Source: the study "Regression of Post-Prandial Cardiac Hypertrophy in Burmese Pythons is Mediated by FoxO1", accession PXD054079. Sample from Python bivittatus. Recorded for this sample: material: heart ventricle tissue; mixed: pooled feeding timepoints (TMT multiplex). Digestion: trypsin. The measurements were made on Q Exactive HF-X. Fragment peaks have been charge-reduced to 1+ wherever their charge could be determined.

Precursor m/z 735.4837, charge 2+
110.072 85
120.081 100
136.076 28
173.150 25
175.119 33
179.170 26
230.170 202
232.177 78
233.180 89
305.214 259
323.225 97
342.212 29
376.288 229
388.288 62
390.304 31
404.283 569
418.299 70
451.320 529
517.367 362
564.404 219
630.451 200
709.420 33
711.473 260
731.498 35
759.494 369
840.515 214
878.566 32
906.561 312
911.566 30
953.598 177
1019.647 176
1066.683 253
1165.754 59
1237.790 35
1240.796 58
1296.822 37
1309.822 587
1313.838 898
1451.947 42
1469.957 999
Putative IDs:
1) [+304.2071]-VLLEFLK[+304.2071], very high, 99%
Chemical formula: C59[13C]14H122N10[15N]4O16
Error: +1.0 ppm
Measured neutral mass: 1468.953 Da
Stretches of unproven order: none
Fragment matches:
m/z 1469.957: prec
m/z 404.283: b1
m/z 451.320: y1
m/z 759.494: b4
m/z 517.367: b2
m/z 906.561: b5
m/z 711.473: y3
m/z 305.214: cleaved tag
m/z 1066.683: y6
m/z 376.288: a1
m/z 564.404: y2
m/z 840.515: y4
m/z 630.451: b3
m/z 953.598: y5
m/z 1019.647: b6
m/z 120.081: Imm-F
m/z 731.498: a4
m/z 878.566: a5